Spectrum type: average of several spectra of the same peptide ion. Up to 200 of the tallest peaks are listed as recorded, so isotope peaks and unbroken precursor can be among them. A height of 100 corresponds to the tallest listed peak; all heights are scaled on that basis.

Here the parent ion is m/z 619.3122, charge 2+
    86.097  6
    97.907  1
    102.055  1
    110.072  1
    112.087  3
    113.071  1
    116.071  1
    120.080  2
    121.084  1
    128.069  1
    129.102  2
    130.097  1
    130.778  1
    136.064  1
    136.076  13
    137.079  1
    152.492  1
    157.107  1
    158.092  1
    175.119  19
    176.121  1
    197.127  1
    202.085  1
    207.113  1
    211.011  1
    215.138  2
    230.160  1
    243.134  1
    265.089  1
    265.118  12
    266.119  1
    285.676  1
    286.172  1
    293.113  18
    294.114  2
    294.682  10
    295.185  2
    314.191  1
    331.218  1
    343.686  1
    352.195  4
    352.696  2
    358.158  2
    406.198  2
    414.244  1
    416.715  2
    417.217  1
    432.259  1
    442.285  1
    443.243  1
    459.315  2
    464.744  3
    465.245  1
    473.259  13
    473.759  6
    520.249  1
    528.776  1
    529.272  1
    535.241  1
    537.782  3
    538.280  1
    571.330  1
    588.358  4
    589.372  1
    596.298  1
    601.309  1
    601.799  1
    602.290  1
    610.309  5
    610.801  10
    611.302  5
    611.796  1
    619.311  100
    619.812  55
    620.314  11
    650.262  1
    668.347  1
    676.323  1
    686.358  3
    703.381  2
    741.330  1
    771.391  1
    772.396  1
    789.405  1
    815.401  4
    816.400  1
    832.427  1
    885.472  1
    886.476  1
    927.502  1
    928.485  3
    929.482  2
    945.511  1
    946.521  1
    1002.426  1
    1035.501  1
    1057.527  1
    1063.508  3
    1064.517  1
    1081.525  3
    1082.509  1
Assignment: YEIEDEKRR - 99%
Molecular formula: C52H84N16O19 | Calculated monoisotopic mass: 1236.6099 Da | Explained intensity: 91% | Bonds covered: 8 of 8
Assigned peaks:
- Imm-L/I, 86.097
- Imm-E, 102.055
- Imm-R-17, 112.087
- Imm-Y, 136.076
- Imm-Y isotope, 137.079
- y1-18, 157.107
- y1-17, 158.092
- y1, 175.119
- y1 isotope, 176.121
- internal EI-28, 215.138
- internal EI, 243.134
- a2, 265.118
- a2 isotope, 266.119
- y4-18^2+, 285.676
- y4-17^2+, 286.172
- b2, 293.113
- b2 isotope, 294.114
- y4^2+, 294.682
- y4^2+ isotope, 295.185
- y2-17, 314.191
- y2, 331.218
- y5-17^2+, 343.686
- y5^2+, 352.195
- y5^2+ isotope, 352.696
- internal IED, 358.158
- b3, 406.198
- internal EKR, 414.244
- y6^2+, 416.715
- y6^2+ isotope, 417.217
- y3-17, 442.285
- y3, 459.315
- y7-17^2+, 464.744
- y7-17^2+ isotope, 465.245
- y7^2+, 473.259
- y7^2+ isotope, 473.759
- y8-18^2+, 528.776
- y8-17^2+, 529.272
- b4, 535.241
- y8^2+, 537.782
- y8^2+ isotope, 538.280
- y4-17, 571.330
- y4, 588.358
- precursor-18^2+, 610.309
- precursor-17^2+, 610.801
- precursor-17^2+ isotope, 611.302
- precursor-17^2+ 2nd isotope, 611.796
- precursor^2+, 619.311
- precursor^2+ isotope, 619.812
- precursor^2+ 2nd isotope, 620.314
- b5, 650.262
- y5-17, 686.358
- y5, 703.381
- y6-17, 815.401
- y6-17 isotope, 816.400
- y6, 832.427
- y7-18, 927.502
- y7-17, 928.485
- y7-17 isotope, 929.482
- y7, 945.511
- y7 isotope, 946.521
- a8, 1035.501
- y8-17, 1057.527
- b8, 1063.508
- b8 isotope, 1064.517

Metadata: Taxonomy: Homo sapiens. MS/MS fragmentation: HCD.